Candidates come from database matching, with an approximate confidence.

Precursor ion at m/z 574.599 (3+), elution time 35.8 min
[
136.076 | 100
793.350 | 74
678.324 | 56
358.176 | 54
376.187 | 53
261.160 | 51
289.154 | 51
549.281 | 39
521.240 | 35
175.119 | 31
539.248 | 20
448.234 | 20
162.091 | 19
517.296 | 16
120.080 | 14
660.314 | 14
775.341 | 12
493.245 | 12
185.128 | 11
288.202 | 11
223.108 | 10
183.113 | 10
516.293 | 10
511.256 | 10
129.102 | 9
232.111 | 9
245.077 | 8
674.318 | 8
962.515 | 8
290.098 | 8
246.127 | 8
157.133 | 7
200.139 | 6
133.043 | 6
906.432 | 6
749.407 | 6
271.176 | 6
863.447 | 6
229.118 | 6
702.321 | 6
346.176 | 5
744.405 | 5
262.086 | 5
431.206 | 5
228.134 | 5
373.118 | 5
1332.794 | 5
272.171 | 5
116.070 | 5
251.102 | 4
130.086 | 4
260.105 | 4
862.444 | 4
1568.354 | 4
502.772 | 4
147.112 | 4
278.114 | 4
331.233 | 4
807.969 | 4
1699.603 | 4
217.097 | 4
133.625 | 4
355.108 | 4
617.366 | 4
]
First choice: (+26.02)-VYSYYNLDETC(+57.02)IR [highly likely]
Modified residues: an acetaldehyde adduct on the N-terminus and carbamidomethylation on C11 | Monoisotopic mass: 1720.7767 Da | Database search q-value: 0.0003 | Taxon: Bos taurus | Measured neutral mass: 1720.775 Da | Residues the ladder does not order: V1-Y2, Y5-N6
Assigned peaks:
133.043	imm(C(cam))
136.076	imm(Y)
175.119	y(1)
200.139	int NL-CO
223.108	int YS-CO
228.134	int NL
229.118	int LD
245.077	int DE
251.102	int YS
261.160	a(2)
262.086	int TC(+57.02)
271.176	y(2)-NH3
278.114	int YN
288.202	y(2)
289.154	b(2)
358.176	b(3)-H2O
376.187	b(3)
431.206	y(3)-NH3
448.234	y(3)
511.256	a(4)
521.240	b(4)-H2O
539.248	b(4)
549.281	y(4)
660.314	y(5)-H2O
678.324	y(5)
775.341	y(6)-H2O
793.350	y(6)
906.432	y(7)

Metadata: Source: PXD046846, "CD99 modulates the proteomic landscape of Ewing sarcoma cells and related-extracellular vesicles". Origin (species): Homo sapiens. The peptides come from proteins digested with trypsin. The mass spectrometer used for acquisition was Q Exactive.